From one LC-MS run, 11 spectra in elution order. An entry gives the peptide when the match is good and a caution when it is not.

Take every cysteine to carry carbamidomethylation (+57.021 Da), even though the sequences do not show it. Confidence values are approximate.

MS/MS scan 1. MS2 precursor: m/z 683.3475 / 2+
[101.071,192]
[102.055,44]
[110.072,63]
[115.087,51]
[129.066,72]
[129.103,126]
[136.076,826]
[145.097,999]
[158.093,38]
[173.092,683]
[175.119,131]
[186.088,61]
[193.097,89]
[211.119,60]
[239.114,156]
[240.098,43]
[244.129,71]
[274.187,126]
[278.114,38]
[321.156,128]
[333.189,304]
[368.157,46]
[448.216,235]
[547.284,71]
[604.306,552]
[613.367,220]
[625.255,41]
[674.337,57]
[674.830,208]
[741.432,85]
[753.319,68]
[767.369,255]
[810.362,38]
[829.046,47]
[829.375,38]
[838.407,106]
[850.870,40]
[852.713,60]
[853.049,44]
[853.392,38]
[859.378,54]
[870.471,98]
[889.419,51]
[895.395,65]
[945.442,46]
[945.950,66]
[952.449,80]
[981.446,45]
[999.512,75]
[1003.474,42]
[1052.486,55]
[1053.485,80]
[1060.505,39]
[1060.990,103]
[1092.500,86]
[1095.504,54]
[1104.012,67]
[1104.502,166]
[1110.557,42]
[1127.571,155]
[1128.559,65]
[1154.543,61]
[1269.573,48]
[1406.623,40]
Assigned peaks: no ion series assigned
Best hit: no peptide assigned

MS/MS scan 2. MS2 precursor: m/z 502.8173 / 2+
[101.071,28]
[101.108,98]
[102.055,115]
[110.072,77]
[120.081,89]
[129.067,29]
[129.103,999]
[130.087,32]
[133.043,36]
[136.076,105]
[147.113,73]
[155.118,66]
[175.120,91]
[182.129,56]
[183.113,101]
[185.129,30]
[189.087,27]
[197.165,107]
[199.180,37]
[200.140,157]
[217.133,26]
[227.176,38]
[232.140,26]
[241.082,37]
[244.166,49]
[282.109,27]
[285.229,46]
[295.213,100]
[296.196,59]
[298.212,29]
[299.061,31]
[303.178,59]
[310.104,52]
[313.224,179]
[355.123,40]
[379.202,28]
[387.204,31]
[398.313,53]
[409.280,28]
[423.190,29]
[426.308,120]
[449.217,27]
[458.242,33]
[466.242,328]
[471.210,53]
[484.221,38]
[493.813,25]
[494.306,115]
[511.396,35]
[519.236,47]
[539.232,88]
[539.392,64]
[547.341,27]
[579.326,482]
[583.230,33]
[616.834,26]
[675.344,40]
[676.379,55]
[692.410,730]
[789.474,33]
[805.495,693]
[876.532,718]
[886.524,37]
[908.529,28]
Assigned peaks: 175.120 y1; 579.326 y5; 692.410 y6; 805.495 y7; 876.532 y8; 200.140 b2; 313.224 b3; 426.308 b4; 182.129 b2-H2O; 183.113 b2-NH3; 295.213 b3-H2O; 296.196 b3-NH3; 409.280 b4-NH3; 101.108 a1; 285.229 a3; 398.313 a4; 493.813 p-H2O++; 494.306 p-NH3++; 185.129 AL internal; 199.180 LL-CO internal; 227.176 LL internal; 298.212 ALL internal; 136.076 imm(Y)
Best hit: KALLAYGLR
Certainty: secure, 99%
Calculated monoisotopic mass: 1003.6179 Da | Intensity explained: 57% | Cleavages seen: 5 of 8

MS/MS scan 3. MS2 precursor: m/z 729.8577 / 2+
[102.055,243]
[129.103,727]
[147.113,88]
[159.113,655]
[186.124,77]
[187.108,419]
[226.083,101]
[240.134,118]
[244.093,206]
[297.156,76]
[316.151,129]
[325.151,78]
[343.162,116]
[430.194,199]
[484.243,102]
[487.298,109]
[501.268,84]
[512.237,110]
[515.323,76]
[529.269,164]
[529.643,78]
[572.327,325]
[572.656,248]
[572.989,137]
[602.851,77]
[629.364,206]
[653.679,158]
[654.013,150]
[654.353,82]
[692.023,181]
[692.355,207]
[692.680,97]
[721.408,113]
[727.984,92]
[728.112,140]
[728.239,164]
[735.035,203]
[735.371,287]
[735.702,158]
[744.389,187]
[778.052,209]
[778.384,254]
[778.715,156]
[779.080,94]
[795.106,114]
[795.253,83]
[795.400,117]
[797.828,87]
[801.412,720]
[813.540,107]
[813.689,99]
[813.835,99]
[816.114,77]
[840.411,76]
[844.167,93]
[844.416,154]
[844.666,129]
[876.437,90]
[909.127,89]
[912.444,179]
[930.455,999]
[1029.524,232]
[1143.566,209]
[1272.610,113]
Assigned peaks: 147.113 y1; 515.323 y5; 629.364 y7; 744.389 y8; 801.412 y9; 930.455 y10; 1029.524 y11; 1143.566 y12; 1272.610 y13; 187.108 b2; 316.151 b3; 430.194 b4; 129.103 y1-H2O; 912.444 y10-H2O; 512.237 b5-NH3; 159.113 a2; 325.151 VEN-H2O internal; 343.162 VEN internal; 102.055 imm(E)
Best hit: SVENVEGN(deam)GGPGTIK
Certainty: secure, 99%
Calculated monoisotopic mass: 1457.6998 Da | Intensity explained: 48% | Cleavages seen: 9 of 14

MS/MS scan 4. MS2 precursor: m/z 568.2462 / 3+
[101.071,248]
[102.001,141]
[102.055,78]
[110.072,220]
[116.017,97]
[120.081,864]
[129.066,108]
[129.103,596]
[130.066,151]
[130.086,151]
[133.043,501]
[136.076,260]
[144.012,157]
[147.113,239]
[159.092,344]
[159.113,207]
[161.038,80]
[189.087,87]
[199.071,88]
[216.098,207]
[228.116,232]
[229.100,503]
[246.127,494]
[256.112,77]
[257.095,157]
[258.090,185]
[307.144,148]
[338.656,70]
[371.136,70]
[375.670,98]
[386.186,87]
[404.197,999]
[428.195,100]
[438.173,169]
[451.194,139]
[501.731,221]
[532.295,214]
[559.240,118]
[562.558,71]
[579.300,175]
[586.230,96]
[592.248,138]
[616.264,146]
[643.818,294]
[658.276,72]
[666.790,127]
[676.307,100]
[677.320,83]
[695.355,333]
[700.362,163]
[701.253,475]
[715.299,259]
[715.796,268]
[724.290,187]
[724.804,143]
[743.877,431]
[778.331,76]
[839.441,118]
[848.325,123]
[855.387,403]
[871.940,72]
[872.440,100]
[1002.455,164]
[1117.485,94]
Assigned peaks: 147.113 y1; 307.144 y2; 404.197 y3; 532.295 y4; 695.355 y5; 855.387 y6; 428.195 y6++; 1002.455 y7; 501.731 y7++; 1117.485 y8; 559.240 y8++; 616.264 y9++; 666.790 y10++; 715.299 y11++; 371.136 b3; 586.230 b5; 701.253 b6; 848.325 b7; 129.103 y1-H2O; 130.086 y1-NH3; 386.186 y3-H2O; 658.276 y10-NH3++; 256.112 b2-H2O; 133.043 a1; 246.127 a2; 199.071 D(-h2o)T internal; 216.098 TN internal; 258.090 PC internal; 120.081 imm(F); 136.076 imm(Y); 715.796 y11++ M+1
Best hit: CLD(-h2o)TNDFCYKPCK
Certainty: probable, 85%
Alternative assignments: another sequence or form, outside chance, 15%
Calculated monoisotopic mass: 1701.6949 Da | Intensity explained: 60% | Cleavages seen: 11 of 12

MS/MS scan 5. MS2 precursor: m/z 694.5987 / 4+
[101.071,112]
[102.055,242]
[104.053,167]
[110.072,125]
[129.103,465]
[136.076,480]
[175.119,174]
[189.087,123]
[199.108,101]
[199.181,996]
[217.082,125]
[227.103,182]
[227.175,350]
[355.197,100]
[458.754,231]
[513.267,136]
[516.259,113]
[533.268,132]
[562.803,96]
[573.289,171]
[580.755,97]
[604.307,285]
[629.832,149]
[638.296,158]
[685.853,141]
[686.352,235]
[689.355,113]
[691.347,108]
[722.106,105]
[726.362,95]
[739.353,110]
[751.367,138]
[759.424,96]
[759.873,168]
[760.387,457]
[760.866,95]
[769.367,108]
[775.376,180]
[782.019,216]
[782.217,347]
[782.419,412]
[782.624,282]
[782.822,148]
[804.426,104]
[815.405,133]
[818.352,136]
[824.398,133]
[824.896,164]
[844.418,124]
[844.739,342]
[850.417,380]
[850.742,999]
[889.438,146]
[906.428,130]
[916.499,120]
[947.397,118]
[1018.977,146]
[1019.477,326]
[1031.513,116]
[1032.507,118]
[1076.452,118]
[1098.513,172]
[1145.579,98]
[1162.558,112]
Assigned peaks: 175.119 y1; 916.499 y7; 458.754 y7++; 1031.513 y8; 516.259 y8++; 1145.579 y9; 573.289 y9++; 629.832 y10++; 759.873 y12++; 824.398 y13++; 1018.977 y16++; 850.417 y21+++; 227.175 b2; 686.352 y11-H2O++; 751.367 y12-NH3++; 199.181 a2; 355.197 PEK internal; 513.267 PEKGT internal; 102.055 imm(E); 104.053 imm(M); 110.072 imm(H); 136.076 imm(Y); 824.896 y13++ M+1; 1019.477 y16++ M+1
Best hit: LLPEKGTPEYEEMINN(deam)HEKAYLR
Certainty: favoured, 80%
Alternative assignments: LLPEKGTPEYEEMIN(deam)NHEKAYLR, outside chance, 5%

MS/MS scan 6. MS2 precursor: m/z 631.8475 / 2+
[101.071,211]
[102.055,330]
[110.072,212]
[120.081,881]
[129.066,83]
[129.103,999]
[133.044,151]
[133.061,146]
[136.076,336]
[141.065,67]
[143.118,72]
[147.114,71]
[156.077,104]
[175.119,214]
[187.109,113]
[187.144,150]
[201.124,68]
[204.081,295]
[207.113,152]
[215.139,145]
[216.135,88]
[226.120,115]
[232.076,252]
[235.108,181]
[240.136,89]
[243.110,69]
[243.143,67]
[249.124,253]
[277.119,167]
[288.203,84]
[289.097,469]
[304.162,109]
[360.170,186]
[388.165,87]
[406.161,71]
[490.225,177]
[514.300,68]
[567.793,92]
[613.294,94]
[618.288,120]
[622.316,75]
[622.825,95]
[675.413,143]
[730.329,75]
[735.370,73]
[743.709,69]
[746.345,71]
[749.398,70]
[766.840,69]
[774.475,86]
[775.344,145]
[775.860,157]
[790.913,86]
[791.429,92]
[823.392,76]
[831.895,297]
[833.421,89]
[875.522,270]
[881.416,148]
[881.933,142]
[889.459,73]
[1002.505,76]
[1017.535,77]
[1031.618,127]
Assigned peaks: 133.061 y1; 675.413 y6; 774.475 y7; 875.522 y8; 1031.618 y10; 232.076 b2; 289.097 b3; 388.165 b4; 1017.535 b10; 133.044 a1; 204.081 a2; 360.170 a4
Best hit: CAGVTVSKLTLN
Certainty: secure, 99%
Calculated monoisotopic mass: 1261.6700 Da | Intensity explained: 22% | Cleavages seen: 7 of 11

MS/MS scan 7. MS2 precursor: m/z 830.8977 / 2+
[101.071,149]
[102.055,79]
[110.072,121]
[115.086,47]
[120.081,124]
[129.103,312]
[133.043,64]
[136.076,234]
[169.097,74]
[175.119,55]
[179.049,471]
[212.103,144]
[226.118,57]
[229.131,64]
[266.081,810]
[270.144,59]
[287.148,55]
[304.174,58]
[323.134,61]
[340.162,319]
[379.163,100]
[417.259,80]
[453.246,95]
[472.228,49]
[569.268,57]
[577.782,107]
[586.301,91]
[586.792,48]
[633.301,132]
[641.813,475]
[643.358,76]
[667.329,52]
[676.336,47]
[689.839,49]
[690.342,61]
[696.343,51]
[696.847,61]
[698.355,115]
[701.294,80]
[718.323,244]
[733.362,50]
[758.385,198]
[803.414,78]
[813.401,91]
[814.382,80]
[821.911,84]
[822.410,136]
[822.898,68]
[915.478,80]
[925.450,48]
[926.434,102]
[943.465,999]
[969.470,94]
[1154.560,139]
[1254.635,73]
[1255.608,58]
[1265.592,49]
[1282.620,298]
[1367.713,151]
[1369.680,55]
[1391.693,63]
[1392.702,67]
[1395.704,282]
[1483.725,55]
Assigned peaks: 179.049 y1; 266.081 y2; 379.163 y3; 718.323 y6; 304.174 b2; 417.259 b3; 643.358 b5; 758.385 b6; 943.465 b8; 1154.560 b10; 577.782 b10++; 1282.620 b11; 641.813 b11++; 1395.704 b12; 698.355 b12++; 701.294 y6-NH3; 287.148 b2-NH3; 925.450 b8-H2O; 926.434 b8-NH3; 569.268 b10-NH3++; 1265.592 b11-NH3; 633.301 b11-NH3++; 689.839 b12-NH3++; 733.362 b13-NH3++; 1367.713 a12; 212.103 NP internal; 340.162 PNQ internal; 453.246 PNQI internal; 101.071 imm(Q); 102.055 imm(E); 120.081 imm(F); 133.043 imm(C(cam)); 690.342 b12-NH3++ M+1
Best hit: FRLPEDANPNQISC
Certainty: secure, 99%
Calculated monoisotopic mass: 1659.7675 Da | Intensity explained: 71% | Cleavages seen: 9 of 13

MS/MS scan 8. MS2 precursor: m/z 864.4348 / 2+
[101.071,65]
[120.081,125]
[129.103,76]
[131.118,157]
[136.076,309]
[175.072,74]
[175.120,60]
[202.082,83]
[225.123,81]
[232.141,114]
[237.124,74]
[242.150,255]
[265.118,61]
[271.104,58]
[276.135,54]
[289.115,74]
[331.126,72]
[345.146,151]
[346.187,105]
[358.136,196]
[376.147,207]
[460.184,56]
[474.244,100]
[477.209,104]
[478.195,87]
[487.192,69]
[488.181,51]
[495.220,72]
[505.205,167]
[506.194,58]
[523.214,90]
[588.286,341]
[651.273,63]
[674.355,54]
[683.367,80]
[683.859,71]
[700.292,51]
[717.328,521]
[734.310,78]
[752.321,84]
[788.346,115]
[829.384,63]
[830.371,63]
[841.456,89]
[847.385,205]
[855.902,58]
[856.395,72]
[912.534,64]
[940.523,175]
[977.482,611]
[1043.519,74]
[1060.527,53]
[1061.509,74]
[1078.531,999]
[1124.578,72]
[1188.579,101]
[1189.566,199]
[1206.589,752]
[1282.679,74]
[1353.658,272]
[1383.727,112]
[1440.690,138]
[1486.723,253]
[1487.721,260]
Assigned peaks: 345.146 y2; 788.346 y7; 1043.519 y9; 1486.723 y14; 242.150 b2; 841.456 b8; 940.523 b9; 1282.679 b13; 1383.727 b14; 225.123 b2-NH3; 683.367 b14-H2O++; 683.859 b14-NH3++; 912.534 a9; 101.071 imm(Q); 136.076 imm(Y); 1487.721 y14 M+1
Best hit: LQSGDALRVPSGTTYY
Certainty: probable, 85%
Alternative assignments: another sequence or form, outside chance, 15%
Calculated monoisotopic mass: 1726.8526 Da | Intensity explained: 23% | Cleavages seen: 6 of 15

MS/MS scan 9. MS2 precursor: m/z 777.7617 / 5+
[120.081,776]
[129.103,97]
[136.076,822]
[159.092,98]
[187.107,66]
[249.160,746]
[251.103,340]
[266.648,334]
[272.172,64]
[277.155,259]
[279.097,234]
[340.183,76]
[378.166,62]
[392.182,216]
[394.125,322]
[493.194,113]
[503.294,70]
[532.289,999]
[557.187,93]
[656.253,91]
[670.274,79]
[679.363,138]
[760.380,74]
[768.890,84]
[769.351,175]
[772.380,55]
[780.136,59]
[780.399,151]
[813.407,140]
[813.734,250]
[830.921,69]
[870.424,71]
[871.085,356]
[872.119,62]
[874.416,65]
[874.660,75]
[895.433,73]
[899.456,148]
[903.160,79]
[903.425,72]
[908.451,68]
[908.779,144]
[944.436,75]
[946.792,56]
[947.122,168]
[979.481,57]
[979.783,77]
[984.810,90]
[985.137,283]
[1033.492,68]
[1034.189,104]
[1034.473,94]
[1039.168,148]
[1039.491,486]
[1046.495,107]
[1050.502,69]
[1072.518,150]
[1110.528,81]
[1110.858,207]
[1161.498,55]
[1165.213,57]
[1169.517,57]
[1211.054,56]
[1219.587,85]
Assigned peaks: 272.172 y2; 532.289 y4; 266.648 y4++; 679.363 y5; 340.183 y5++; 780.399 y6; 895.433 y7; 830.921 y15++; 899.456 y16++; 1219.587 y22++; 813.407 y22+++; 908.451 y25+++; 946.792 y26+++; 984.810 y27+++; 1039.168 y28+++; 1110.528 y30+++; 277.155 b2; 392.182 b3; 670.274 b5; 769.351 b6; 249.160 a2; 251.103 YD-CO internal; 279.097 YD internal; 378.166 YDV internal; 394.125 DYD internal; 493.194 DYDV internal; 557.187 YDYD internal; 120.081 imm(F); 136.076 imm(Y); 813.734 y22+++ M+1; 908.779 y25+++ M+1; 947.122 y26+++ M+1; 985.137 y27+++ M+1; 1110.858 y30+++ M+1
Best hit: IYDYDVYNDLGDPDKGENHARPVLGGN(deam)DTFPYPR at M+1
Certainty: uncertain, 40%
Alternative assignments: IYDYDVYN(deam)DLGDPDKGENHARPVLGGN(deam)DTFPYPR, outside chance, 30%; IYDYDVYNDLGDPDKGEN(deam)HARPVLGGN(deam)DTFPYPR, outside chance, 15%; another sequence or form, outside chance, 15%

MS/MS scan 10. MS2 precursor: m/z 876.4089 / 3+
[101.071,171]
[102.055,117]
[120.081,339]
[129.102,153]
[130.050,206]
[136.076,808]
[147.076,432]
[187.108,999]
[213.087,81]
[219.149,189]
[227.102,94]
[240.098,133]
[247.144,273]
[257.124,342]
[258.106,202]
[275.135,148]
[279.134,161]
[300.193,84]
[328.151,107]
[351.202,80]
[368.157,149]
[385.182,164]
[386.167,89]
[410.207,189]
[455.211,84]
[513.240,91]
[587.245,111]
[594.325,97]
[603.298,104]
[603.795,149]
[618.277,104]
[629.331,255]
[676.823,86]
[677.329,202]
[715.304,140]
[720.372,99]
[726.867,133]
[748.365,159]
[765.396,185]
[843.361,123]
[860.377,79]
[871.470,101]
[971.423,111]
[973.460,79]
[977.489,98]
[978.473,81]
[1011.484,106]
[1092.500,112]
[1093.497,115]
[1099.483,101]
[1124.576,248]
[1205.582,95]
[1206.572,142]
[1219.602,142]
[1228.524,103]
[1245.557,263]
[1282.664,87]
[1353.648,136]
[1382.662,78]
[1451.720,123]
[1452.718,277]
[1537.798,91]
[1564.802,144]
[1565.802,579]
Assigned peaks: 147.076 y1; 275.135 y2; 1245.557 y10; 247.144 b2; 410.207 b3; 594.325 b5; 765.396 b7; 1219.602 b11; 1382.662 b12; 130.050 y1-NH3; 257.124 y2-H2O; 258.106 y2-NH3; 385.182 y3-H2O; 386.167 y3-NH3; 513.240 y4-H2O; 1228.524 y10-NH3; 748.365 b7-NH3; 219.149 a2; 328.151 PET internal; 455.211 PDIE internal; 587.245 PETMQ internal; 618.277 PDIEY internal; 715.304 PETMQQ internal; 101.071 imm(Q); 102.055 imm(E); 120.081 imm(F); 136.076 imm(Y)
Best hit: VFYLAGNPDIEYPETMQQQQQQ
Certainty: probable, 90%
Calculated monoisotopic mass: 2626.2010 Da | Intensity explained: 47% | Cleavages seen: 8 of 21

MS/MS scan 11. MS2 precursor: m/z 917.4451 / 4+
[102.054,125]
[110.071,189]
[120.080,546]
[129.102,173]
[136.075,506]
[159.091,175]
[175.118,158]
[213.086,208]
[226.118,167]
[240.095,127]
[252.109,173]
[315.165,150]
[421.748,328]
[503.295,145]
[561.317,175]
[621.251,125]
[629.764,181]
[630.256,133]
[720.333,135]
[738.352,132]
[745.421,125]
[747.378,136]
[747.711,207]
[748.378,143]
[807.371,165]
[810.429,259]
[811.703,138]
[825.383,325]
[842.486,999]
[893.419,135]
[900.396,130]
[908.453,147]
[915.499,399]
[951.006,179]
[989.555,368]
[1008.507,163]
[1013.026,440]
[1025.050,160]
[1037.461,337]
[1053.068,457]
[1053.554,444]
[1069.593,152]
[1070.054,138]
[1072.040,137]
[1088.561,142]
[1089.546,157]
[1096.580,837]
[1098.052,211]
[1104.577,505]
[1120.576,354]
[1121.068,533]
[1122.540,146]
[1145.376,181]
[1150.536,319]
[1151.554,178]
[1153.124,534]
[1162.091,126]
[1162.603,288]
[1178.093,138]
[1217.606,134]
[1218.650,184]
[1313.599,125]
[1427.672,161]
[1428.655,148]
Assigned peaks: 175.118 y1; 561.317 y4; 842.486 y7; 421.748 y7++; 989.555 y8; 1072.040 y20++; 1120.576 y21++; 252.109 b2; 738.352 b7; 825.383 b8; 1037.461 b10; 1150.536 b11; 1313.599 b12; 720.333 b7-H2O; 807.371 b8-H2O; 315.165 AGSV internal; 110.071 imm(H); 120.080 imm(F); 136.075 imm(Y); 159.091 imm(W)
Best hit: HNIGQTSSPDIYNPQAGSVTTATSLDFPALSWLR with a sodium ion in place of a proton (+21.982 Da); the site is not settled
Certainty: uncertain, 40%
Alternative assignments: another sequence or form, uncertain, 60%

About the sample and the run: Bead-beating lysis in 5% SDS, S-Trap digestion with trypsin, 1 µg peptides on 75 cm PepMap C18 nanoLC, 140 min gradient, Orbitrap Exploris 480 DDA top-15. Conditions of this sample: material: tempeh; extract: SDS lysate, S-Trap tryptic peptides. The digestion used trypsin. Instrument: Orbitrap Exploris 480, HCD.